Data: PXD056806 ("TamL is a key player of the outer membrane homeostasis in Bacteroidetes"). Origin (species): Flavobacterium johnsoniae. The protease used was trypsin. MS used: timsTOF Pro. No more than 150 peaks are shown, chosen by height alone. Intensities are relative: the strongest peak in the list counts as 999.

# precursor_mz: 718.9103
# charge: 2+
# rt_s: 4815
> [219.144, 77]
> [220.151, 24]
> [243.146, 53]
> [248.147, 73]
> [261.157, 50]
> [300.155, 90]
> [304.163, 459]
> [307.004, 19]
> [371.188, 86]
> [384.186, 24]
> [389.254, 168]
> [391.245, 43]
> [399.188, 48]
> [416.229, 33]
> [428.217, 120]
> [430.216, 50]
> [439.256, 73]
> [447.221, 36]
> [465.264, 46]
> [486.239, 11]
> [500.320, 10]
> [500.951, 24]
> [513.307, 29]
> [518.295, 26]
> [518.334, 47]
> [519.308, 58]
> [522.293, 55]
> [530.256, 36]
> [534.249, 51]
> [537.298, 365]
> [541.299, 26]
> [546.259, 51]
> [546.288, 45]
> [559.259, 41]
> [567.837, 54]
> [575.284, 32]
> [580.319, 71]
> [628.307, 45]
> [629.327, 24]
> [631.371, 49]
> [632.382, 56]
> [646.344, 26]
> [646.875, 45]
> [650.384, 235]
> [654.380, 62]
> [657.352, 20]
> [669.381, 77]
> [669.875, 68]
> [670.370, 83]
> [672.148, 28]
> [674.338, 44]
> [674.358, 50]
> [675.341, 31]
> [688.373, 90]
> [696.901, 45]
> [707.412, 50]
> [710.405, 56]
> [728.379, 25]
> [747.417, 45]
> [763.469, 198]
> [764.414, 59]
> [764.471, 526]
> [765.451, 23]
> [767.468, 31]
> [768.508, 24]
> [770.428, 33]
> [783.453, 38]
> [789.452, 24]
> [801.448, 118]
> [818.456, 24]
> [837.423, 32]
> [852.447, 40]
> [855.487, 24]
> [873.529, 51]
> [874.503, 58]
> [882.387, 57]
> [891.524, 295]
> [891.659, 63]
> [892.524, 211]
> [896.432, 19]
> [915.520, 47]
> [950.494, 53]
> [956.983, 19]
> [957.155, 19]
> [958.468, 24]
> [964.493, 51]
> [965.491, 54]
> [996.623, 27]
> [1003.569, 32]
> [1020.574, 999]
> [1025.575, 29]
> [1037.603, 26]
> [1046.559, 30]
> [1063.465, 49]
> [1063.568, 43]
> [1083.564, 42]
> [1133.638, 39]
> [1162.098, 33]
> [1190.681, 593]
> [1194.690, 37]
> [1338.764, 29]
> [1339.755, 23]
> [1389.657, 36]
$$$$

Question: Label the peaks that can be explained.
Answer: y3 at 261.157; y5 at 537.298; y6 at 650.384; y7 at 763.469; y8 at 891.524; y9 at 1020.574; y10 at 1133.638; y11 at 1190.681; y12²⁺ at 669.381; b3 at 304.163; b5 at 546.288; b6 at 674.358; b9 at 1063.568; y3-H2O at 243.146; y8-NH3 at 874.503; b9-NH3 at 1046.559; a2 at 219.144; a5 at 518.295; parent-NH3²⁺ at 710.405; int GIE at 300.155; int IEQ at 371.188; int FGIE at 447.221; y8 13C at 892.524

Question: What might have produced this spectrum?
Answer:
#1 VFGIEQLIYLGGK, confident

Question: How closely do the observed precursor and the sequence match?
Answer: Theoretical m/z = 718.9110, thus error = -1.0 ppm.

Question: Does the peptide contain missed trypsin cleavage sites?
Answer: It has none.

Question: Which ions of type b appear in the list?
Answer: b3, b5, b6 and b9.

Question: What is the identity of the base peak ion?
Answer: m/z 1020.574 is y9: the last 9 residues (EQLIYLGGK), charge 1+.